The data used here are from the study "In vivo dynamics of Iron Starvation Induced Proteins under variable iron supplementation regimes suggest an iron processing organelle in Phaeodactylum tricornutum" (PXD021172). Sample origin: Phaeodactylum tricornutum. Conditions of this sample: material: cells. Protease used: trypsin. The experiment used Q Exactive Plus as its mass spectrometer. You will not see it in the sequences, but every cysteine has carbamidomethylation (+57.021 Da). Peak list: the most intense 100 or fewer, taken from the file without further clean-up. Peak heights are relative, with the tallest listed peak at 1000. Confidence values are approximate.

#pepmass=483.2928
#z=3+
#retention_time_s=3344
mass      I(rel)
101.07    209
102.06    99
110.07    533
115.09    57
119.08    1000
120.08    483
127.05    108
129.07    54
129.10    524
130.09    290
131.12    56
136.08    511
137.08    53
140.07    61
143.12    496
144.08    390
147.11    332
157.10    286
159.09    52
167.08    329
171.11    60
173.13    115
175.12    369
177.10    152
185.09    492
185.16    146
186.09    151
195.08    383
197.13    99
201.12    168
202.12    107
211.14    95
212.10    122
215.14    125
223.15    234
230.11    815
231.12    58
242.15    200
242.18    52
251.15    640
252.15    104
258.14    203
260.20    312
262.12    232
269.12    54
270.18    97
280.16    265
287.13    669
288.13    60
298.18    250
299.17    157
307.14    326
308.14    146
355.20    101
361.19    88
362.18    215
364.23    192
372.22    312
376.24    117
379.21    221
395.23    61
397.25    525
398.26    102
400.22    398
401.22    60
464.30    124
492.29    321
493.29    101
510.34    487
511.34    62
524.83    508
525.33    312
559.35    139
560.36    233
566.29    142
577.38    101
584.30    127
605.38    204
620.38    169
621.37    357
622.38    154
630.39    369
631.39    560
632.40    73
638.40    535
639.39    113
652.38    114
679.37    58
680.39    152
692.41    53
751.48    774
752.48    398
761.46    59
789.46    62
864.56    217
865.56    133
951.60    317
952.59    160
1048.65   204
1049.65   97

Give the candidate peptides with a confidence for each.
  TQGLPSILQLHLK (0.99)

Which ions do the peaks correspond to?
230.11 -> b_2, 751.48 -> y_6, 287.13 -> b_3, 638.40 -> y_5, 110.07 -> imm. H, 397.25 -> y_3, 129.10 -> y_1-H2O, 524.83 -> y_9++, 510.34 -> y_4, 400.22 -> b_4, 752.48 -> y_6 isotope, 621.37 -> y_5-NH3, 147.11 -> y_1, 492.29 -> internal LQLH, 951.60 -> y_8, 260.20 -> y_2, 372.22 -> a_4, 525.33 -> y_9++ isotope, 130.09 -> y_1-NH3, 280.16 -> internal LPS-H2O, 298.18 -> internal LPS, 379.21 -> internal QLH, 864.56 -> y_7, 101.07 -> imm. Q, 1048.65 -> y_9, 364.23 -> internal LHL, 952.59 -> y_8 isotope, 299.17 -> internal QGL, 622.38 -> y_5-NH3 isotope, 566.29 -> b_6-H2O, 865.56 -> y_7 isotope, 584.30 -> b_6, 212.10 -> b_2-H2O, 376.24 -> y_6++, 639.39 -> y_5 isotope, 202.12 -> a_2, 398.26 -> y_3 isotope, 493.29 -> internal LQLH isotope, 355.20 -> internal GLPS, 1049.65 -> y_9 isotope, 511.34 -> y_4 isotope, 401.22 -> b_4 isotope, 288.13 -> b_3 isotope, 231.12 -> b_2 isotope, 679.37 -> b_7-H2O, 269.12 -> b_3-H2O, 242.18 -> y_2-H2O